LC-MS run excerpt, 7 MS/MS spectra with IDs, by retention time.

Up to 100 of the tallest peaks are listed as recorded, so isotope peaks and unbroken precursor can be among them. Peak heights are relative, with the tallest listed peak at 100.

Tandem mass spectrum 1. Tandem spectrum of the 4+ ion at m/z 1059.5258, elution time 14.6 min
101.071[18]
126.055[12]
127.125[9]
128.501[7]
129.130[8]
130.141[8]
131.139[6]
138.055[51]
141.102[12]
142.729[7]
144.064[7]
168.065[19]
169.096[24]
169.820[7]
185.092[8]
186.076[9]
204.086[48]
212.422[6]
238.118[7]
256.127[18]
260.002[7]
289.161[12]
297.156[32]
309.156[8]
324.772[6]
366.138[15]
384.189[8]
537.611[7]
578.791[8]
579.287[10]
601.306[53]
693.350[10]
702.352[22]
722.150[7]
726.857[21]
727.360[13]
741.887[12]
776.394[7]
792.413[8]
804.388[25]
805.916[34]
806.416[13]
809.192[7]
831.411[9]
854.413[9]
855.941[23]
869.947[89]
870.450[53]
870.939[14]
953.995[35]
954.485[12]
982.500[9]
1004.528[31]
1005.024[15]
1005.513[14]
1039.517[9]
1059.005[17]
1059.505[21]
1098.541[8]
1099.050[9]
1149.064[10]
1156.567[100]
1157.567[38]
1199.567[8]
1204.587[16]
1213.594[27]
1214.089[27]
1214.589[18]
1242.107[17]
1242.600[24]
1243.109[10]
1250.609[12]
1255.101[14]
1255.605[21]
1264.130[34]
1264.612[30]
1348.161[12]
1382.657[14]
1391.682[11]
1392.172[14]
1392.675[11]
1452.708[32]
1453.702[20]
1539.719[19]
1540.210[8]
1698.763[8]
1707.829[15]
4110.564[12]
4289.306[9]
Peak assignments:
289.16: y3 +GGR
601.31: y6 +PNT
702.35: y7 +T
1156.57: y11
578.79: y11(2+)
1452.71: y14 +PAQ
726.86: y14(2+)
1539.72: y15 +S
1707.83: y17 +PA
854.41: y17(2+)
804.39: b5
741.89: b11(2+)
805.92: b12(2+) +Q
869.95: b13(2+) +Q
954.00: b15(2+) +PA
1004.53: b16(2+) +T
1098.54: b18(2+) +ST
1149.06: b19(2+) +T
1213.59: b20(2+) +E
1264.13: b21(2+) +T
1348.16: b23(2+) +PA
1391.68: b24(2+) +S
1039.52: b7-H2O
1204.59: b20-H2O(2+)
1255.10: b21-H2O(2+)
1382.66: b24-H2O(2+)
776.39: a5
141.10: int. PA-CO
169.10: int. PA
185.09: int. SP
238.12: int. PAS-H2O
256.13: int. PAS
297.16: int. QPA
101.07: imm. Q
127.13: tag reporter
129.13: tag reporter
130.14: tag reporter
131.14: tag reporter
579.29: y11(2+) iso1
727.36: y14(2+) iso1
806.42: b12(2+) iso1
870.45: b13(2+) iso1
1005.02: b16(2+) iso1
1099.05: b18(2+) iso1
1157.57: y11 iso1
1214.09: b20(2+) iso1
1214.59: b20(2+) iso2
1255.61: b21-H2O(2+) iso1
1392.17: b24(2+) iso1
1392.68: b24(2+) iso2
1453.70: y14 iso1
Top candidate: [+229.1629]-TQSEEPRPQSLQQPATSTTETPASPAQPTQQTPNTGGR at M+1 [highly likely, 90%]
Calculated monoisotopic mass: 4233.0737 Da; Matched intensity: 68%

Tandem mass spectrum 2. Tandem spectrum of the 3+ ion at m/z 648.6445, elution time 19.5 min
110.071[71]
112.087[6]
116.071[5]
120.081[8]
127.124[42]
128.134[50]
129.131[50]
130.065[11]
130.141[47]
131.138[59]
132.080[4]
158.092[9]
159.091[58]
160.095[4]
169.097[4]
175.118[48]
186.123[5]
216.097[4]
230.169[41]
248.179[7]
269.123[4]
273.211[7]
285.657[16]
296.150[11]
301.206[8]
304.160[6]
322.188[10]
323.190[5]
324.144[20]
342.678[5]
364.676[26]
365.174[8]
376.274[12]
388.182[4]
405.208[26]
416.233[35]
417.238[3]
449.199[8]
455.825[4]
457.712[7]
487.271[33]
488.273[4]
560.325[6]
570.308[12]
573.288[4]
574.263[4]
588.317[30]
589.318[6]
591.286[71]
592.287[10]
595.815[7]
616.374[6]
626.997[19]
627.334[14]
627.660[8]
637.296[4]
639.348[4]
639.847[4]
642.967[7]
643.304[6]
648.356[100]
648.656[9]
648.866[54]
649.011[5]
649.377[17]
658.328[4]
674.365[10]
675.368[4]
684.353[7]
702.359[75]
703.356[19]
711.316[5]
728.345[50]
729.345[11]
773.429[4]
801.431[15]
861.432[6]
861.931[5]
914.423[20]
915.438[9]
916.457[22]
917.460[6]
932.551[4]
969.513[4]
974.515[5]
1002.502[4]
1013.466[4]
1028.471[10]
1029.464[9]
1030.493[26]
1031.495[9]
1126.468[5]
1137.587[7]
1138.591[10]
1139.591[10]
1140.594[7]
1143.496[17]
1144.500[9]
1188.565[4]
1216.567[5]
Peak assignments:
175.12: y1 +R
304.16: y2 +E
405.21: y3 +T
591.29: y4 +W
296.15: y4(2+)
728.35: y5 +H
364.68: y5(2+)
914.42: y6 +W
457.71: y6(2+)
1028.47: y7 +N
1143.50: y8 +N[+0.9840]
301.21: b1 +[+229.1629]-A
416.23: b2 +D
487.27: b3 +A
588.32: b4 +T
702.36: b5 +N
801.43: b6 +V
916.46: b7 +N[+0.9840]
1030.49: b8 +N
1216.57: b9 +W
158.09: y1-NH3
388.18: y3-NH3
574.26: y4-NH3
711.32: y5-NH3
449.20: y6-NH3(2+)
1126.47: y8-NH3
570.31: b4-H2O
684.35: b5-H2O
1013.47: b8-NH3
273.21: a1
560.33: a4
674.37: a5
773.43: a6
1002.50: a8
642.97: precursor-NH3(3+)
216.10: int. TN
324.14: int. WH
110.07: imm. H
112.09: imm. R-NH3
159.09: imm. W
230.17: tag ion
127.12: tag reporter
128.13: tag reporter
129.13: tag reporter
130.14: tag reporter
131.14: tag reporter
160.10: imm. W iso1
417.24: b2 iso1
488.27: b3 iso1
589.32: b4 iso1
592.29: y4 iso1
643.30: precursor-NH3(3+) iso1
675.37: a5 iso1
703.36: b5 iso1
729.35: y5 iso1
917.46: b7 iso1
1031.50: b8 iso1
1144.50: y8 iso1
Top candidate: [+229.1629]-ADATNVN[+0.9840]NWHWTER [almost certain, 98%]
Calculated monoisotopic mass: 1942.9125 Da; Matched intensity: 73%

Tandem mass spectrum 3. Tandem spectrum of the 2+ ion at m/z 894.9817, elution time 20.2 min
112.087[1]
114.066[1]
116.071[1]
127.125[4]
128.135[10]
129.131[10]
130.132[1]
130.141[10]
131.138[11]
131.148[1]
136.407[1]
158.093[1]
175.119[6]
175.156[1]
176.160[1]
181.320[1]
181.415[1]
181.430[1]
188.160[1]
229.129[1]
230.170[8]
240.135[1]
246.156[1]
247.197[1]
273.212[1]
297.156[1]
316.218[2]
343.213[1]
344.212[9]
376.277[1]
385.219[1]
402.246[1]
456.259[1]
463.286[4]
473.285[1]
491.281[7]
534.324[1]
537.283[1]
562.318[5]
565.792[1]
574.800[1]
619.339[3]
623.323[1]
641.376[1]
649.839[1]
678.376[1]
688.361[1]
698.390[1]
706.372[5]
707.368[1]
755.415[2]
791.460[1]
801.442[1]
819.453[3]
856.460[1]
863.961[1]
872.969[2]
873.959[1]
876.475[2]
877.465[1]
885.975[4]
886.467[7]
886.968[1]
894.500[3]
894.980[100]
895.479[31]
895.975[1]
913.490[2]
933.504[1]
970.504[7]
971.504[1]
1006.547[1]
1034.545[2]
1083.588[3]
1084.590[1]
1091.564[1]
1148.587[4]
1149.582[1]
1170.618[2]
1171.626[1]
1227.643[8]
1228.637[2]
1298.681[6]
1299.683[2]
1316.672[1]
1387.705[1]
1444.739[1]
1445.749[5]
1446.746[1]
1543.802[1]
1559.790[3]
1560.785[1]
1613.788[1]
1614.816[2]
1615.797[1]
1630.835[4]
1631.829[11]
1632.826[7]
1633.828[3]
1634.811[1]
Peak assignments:
175.12: y1 +R
246.16: y2 +A
402.25: y4 +GV
473.29: y5 +A
641.38: y7 +PA
698.39: y8 +G
755.42: y9 +G
856.46: y10 +T
913.49: y11 +G
970.50: y12 +G
1083.59: y13 +L
1170.62: y14 +S
1227.64: y15 +G
1298.68: y16 +A
649.84: y16(2+)
1445.75: y17 +F
344.21: b1 +[+229.1629]-N
491.28: b2 +F
562.32: b3 +A
619.34: b4 +G
706.37: b5 +S
819.45: b6 +L
876.48: b7 +G
933.50: b8 +G
1034.55: b9 +T
1091.56: b10 +G
1148.59: b11 +G
1316.67: b13 +PA
1387.71: b14 +A
1444.74: b15 +G
1543.80: b16 +V
158.09: y1-NH3
229.13: y2-NH3
385.22: y4-NH3
456.26: y5-NH3
688.36: b5-H2O
801.44: b6-H2O
316.22: a1
463.29: a2
534.32: a3
678.38: a5
791.46: a6
1006.55: a9
885.98: precursor-H2O(2+)
886.47: precursor-NH3(2+)
894.98: precursor(2+)
240.14: int. PAA
297.16: int. GPAA
112.09: imm. R-NH3
230.17: tag ion
127.13: tag reporter
128.14: tag reporter
129.13: tag reporter
130.13: tag reporter
130.14: tag reporter
131.14: tag reporter
131.15: tag reporter
886.97: precursor-NH3(2+) iso1
895.48: precursor(2+) iso1
895.98: precursor(2+) iso2
971.50: y12 iso1
1084.59: y13 iso1
1149.58: b11 iso1
1171.63: y14 iso1
1228.64: y15 iso1
1299.68: y16 iso1
1446.75: y17 iso1
Top candidate: [+229.1629]-NFAGSLGGTGGPAAGVAR [almost certain, 99%]
Calculated monoisotopic mass: 1787.9481 Da; Matched intensity: 86%

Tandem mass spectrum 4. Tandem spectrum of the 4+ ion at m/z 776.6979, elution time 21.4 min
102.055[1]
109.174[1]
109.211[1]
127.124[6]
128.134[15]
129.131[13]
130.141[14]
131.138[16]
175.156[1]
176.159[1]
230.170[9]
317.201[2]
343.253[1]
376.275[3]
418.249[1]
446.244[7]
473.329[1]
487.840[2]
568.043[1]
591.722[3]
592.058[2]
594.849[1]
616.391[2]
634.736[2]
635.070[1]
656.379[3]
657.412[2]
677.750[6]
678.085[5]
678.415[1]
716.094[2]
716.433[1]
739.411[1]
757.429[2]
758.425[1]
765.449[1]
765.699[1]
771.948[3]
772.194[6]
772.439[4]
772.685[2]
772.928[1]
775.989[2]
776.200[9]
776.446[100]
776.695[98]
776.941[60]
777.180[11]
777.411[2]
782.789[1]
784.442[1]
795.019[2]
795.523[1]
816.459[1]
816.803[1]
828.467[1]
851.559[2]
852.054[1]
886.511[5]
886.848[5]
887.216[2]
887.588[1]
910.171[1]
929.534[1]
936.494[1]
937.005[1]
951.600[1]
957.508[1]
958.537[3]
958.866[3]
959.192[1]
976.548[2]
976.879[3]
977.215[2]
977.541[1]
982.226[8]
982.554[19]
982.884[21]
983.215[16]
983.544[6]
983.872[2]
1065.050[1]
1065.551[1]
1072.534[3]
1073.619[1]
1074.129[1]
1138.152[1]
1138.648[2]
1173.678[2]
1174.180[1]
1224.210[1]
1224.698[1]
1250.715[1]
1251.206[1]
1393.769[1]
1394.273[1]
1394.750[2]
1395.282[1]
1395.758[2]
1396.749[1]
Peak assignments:
376.28: y1 +K[+229.1629]
487.84: y4(2+) +QLK[+229.1629]
616.39: y6(2+) +QE
795.02: y7(2+) +K[+229.1629]
851.56: y8(2+) +L
568.04: y8(3+)
591.72: y9(3+) +A
951.60: y10(2+) +E
634.74: y10(3+)
677.75: y11(3+) +E
716.09: y12(3+) +D
1138.15: y13(2+) +E
1173.68: y14(2+) +A
782.79: y14(3+)
1224.21: y15(2+) +T
816.46: y15(3+)
886.51: y17(3+) +PL
929.53: y18(3+) +E
317.20: b1 +[+229.1629]-S
446.24: b2 +E
656.38: b4 +PL
757.43: b5 +T
828.47: b6 +A
957.51: b7 +E
1072.53: b8 +D
936.49: b13(2+)
1065.05: b15(2+) +QE
739.41: b5-H2O
418.25: a2
771.95: precursor-H2O(4+)
772.19: precursor-NH3(4+)
776.45: precursor(4+)
102.06: imm. E
230.17: tag ion
127.12: tag reporter
128.13: tag reporter
129.13: tag reporter
130.14: tag reporter
131.14: tag reporter
592.06: y9(3+) iso1
635.07: y10(3+) iso1
678.09: y11(3+) iso1
678.42: y11(3+) iso2
716.43: y12(3+) iso1
772.44: precursor-NH3(4+) iso1
772.69: precursor-NH3(4+) iso2
776.70: precursor(4+) iso1
776.94: precursor(4+) iso2
795.52: y7(2+) iso1
852.05: y8(2+) iso1
886.85: y17(3+) iso1
1065.55: b15(2+) iso1
1138.65: y13(2+) iso1
1174.18: y14(2+) iso1
Top candidate: [+229.1629]-SEPLTAEDEEALK[+229.1629]QEQLK[+229.1629]K[+229.1629] at M+1 [almost certain, 99%]
Calculated monoisotopic mass: 3101.7631 Da; Matched intensity: 75%

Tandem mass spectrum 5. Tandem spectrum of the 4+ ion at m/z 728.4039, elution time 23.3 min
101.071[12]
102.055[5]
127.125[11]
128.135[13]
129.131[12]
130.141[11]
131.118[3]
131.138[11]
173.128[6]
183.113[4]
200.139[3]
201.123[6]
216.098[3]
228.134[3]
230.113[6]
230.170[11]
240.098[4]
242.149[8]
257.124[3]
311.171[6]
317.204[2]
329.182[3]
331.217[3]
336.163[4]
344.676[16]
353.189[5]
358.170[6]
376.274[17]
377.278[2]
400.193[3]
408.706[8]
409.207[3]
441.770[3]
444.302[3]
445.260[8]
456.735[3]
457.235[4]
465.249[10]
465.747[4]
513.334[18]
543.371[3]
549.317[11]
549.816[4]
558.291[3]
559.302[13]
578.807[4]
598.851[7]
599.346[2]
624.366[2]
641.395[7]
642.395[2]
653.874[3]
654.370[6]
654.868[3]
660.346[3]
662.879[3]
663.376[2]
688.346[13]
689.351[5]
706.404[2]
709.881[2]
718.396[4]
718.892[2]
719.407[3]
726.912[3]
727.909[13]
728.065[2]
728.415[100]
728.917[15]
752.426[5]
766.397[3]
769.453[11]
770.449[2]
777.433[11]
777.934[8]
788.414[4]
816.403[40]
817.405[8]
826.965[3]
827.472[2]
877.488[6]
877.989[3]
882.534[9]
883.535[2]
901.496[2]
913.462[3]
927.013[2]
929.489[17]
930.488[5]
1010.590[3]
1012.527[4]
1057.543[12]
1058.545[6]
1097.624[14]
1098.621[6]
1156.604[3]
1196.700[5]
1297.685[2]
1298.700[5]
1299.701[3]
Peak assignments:
376.27: y1 +K[+229.1629]
513.33: y2 +H
641.40: y3 +Q
769.45: y4 +Q
882.53: y5 +I
441.77: y5(2+)
1010.59: y6 +Q
1097.62: y7 +S
549.32: y7(2+)
1196.70: y8 +V
598.85: y8(2+)
662.88: y9(2+) +Q
777.43: y11(2+) +TQ
826.97: y12(2+) +V
877.49: y13(2+) +T
927.01: y14(2+) +V
317.20: b1 +[+229.1629]-S
445.26: b2 +Q
559.30: b3 +N
688.35: b4 +E
816.40: b5 +Q
929.49: b6 +L
1057.54: b7 +Q
1156.60: b8 +V
624.37: y3-NH3
752.43: y4-NH3
653.87: y9-H2O(2+)
654.37: y9-NH3(2+)
718.40: y10-NH3(2+)
660.35: a4
788.41: a5
901.50: a6
173.13: int. VT-CO
183.11: int. VT-H2O
200.14: int. QV-CO
201.12: int. VT
216.10: int. SQ
228.13: int. QV
230.11: int. TQ
242.15: int. QL
257.12: int. QQ
311.17: int. QVT-H2O
329.18: int. QVT
358.17: int. TQQ
101.07: imm. Q
102.06: imm. E
230.17: tag ion
127.13: tag reporter
128.14: tag reporter
129.13: tag reporter
130.14: tag reporter
131.14: tag reporter
377.28: y1 iso1
549.82: y7(2+) iso1
642.40: y3 iso1
654.87: y9-NH3(2+) iso1
663.38: y9(2+) iso1
689.35: b4 iso1
718.89: y10-NH3(2+) iso1
777.93: y11(2+) iso1
817.41: b5 iso1
827.47: y12(2+) iso1
877.99: y13(2+) iso1
883.54: y5 iso1
930.49: b6 iso1
1058.55: b7 iso1
1098.62: y7 iso1
Top candidate: [+229.1629]-SQNEQLQVTVTQQVSQIQQHK[+229.1629] at M+1 [almost certain, 99%]
Calculated monoisotopic mass: 2908.5772 Da; Matched intensity: 66%

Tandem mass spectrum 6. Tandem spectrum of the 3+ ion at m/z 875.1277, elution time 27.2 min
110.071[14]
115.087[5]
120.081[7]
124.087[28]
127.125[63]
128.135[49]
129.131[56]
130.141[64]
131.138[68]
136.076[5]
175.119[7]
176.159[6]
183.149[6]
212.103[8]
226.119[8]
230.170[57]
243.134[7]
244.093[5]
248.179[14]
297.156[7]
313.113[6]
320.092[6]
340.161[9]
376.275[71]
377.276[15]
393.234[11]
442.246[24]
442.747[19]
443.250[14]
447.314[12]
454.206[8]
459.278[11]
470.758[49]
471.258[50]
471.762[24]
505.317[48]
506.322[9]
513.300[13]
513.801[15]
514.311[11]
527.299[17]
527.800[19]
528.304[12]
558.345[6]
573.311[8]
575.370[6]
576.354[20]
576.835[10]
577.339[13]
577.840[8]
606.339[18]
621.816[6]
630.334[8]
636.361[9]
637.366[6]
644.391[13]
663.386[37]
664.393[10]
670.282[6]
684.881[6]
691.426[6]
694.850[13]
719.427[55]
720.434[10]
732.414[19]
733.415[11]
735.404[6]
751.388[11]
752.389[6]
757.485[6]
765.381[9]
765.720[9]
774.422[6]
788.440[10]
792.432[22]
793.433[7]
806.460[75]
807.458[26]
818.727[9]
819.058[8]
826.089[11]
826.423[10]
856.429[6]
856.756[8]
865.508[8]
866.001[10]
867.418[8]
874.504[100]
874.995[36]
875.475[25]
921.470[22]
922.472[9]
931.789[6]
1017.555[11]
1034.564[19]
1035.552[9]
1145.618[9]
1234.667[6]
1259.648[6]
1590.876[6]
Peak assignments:
376.28: y1 +K[+229.1629]
505.32: y2 +E
576.35: y3 +A
663.39: y4 +S
792.43: y5 +E
921.47: y6 +E
1034.56: y7 +L
1234.67: y9 +SL
459.28: b2 +[+229.1629]-TQ
606.34: b3 +F
719.43: b4 +L
806.46: b5 +S
1017.56: b7 +PN
1145.62: b8 +Q
1259.65: b9 +N
558.35: y3-H2O
774.42: y5-H2O
442.25: b2-NH3
788.44: b5-H2O
212.10: int. PN
243.13: int. LE
244.09: int. NE
340.16: int. PNQ
443.25: int. ESLL
454.21: int. PNQN
120.08: imm. F
230.17: tag ion
127.13: tag reporter
128.14: tag reporter
129.13: tag reporter
130.14: tag reporter
131.14: tag reporter
377.28: y1 iso1
506.32: y2 iso1
664.39: y4 iso1
720.43: b4 iso1
793.43: y5 iso1
807.46: b5 iso1
922.47: y6 iso1
Top candidate: [+229.1629]-TQFLSPNQNESLLEESAEK[+229.1629] at M+1 [almost certain, 99%]
Calculated monoisotopic mass: 2621.3590 Da; Matched intensity: 55%

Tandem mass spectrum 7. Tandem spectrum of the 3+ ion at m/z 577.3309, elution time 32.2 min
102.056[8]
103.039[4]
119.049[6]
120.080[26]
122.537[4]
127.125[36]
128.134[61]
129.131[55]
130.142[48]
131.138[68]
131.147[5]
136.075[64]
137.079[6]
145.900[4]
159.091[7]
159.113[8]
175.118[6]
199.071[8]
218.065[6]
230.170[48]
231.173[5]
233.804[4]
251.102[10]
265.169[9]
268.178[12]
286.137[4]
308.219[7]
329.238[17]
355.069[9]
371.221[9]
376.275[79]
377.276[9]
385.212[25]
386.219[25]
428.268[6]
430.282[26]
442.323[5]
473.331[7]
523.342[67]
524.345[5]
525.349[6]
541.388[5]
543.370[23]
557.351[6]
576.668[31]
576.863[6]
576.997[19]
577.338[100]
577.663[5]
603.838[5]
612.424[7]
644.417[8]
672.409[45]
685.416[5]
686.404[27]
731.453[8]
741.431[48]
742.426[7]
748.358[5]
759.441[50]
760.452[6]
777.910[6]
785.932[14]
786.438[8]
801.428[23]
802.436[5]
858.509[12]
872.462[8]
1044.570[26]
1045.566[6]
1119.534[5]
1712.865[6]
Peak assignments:
376.28: y1 +K[+229.1629]
523.34: y2 +F
686.40: y3 +Y
801.43: y4 +D
872.46: y5 +A
329.24: b1 +[+229.1629]-V
430.28: b2 +T
543.37: b3 +I
672.41: b4 +E
759.44: b5 +S
858.51: b6 +V
1044.57: b8 +AD
525.35: b3-H2O
741.43: b5-H2O
644.42: a4
286.14: int. VAD
102.06: imm. E
120.08: imm. F
136.08: imm. Y
230.17: tag ion
127.13: tag reporter
128.13: tag reporter
129.13: tag reporter
130.14: tag reporter
131.14: tag reporter
131.15: tag reporter
137.08: imm. Y iso1
231.17: tag ion iso1
377.28: y1 iso1
524.35: y2 iso1
802.44: y4 iso1
1045.57: b8 iso1
Top candidate: [+229.1629]-VTIESVADYFK[+229.1629] [almost certain, 99%]
Calculated monoisotopic mass: 1728.9704 Da; Matched intensity: 68%

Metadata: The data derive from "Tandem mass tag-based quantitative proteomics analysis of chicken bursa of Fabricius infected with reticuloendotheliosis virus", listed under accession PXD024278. The sample is from Gallus gallus. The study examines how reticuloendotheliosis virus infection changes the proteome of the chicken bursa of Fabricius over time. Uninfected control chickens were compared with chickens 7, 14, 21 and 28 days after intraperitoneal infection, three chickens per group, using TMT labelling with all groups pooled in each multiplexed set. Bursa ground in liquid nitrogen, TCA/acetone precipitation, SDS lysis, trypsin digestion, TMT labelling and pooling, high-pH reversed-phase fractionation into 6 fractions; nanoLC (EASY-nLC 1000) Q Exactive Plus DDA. Sample details: strain: specific-pathogen-free chicken; material: bursa of Fabricius; fraction: 5. Protease for the digest: trypsin. Instrument: Q Exactive Plus, HCD.